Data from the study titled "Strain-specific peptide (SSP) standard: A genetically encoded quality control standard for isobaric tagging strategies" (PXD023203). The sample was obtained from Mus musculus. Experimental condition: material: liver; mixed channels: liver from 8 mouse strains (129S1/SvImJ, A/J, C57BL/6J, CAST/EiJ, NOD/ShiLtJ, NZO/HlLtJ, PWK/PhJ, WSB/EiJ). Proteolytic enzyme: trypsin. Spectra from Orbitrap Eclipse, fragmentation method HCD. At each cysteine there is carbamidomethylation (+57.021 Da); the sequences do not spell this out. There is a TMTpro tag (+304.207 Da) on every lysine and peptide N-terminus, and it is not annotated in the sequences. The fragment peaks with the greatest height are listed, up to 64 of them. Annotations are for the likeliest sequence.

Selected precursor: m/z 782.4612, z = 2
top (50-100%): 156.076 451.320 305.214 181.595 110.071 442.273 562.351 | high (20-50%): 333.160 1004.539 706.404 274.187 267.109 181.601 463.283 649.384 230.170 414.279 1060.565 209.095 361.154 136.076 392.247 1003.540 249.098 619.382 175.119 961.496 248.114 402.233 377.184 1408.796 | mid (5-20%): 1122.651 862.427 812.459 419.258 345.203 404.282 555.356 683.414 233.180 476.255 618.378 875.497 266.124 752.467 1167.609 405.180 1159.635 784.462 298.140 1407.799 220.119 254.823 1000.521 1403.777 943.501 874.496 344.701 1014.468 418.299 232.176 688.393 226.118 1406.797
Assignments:
451.32	y1 +K
752.47	y4 +MGL
1122.65	y7 +LQE
442.27	b1 +H
555.36	b2 +L
683.41	b3 +Q
812.46	b4 +E
943.50	b5 +M
1000.52	b6 +G
414.28	a1
784.46	a4
110.07	imm. H
305.21	intact tag
Match: HLQEMGLK
Estimated probability: 0.99
Alternative assignments: n/a
Elemental formula: C57[13C]14H120N14[15N]4O18S | Precursor error: -1.4 ppm | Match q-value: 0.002 | From protein: Alanine--glyoxylate aminotransferase (Agxt, O35423) | Location: 323-330 | Order taken from the database: none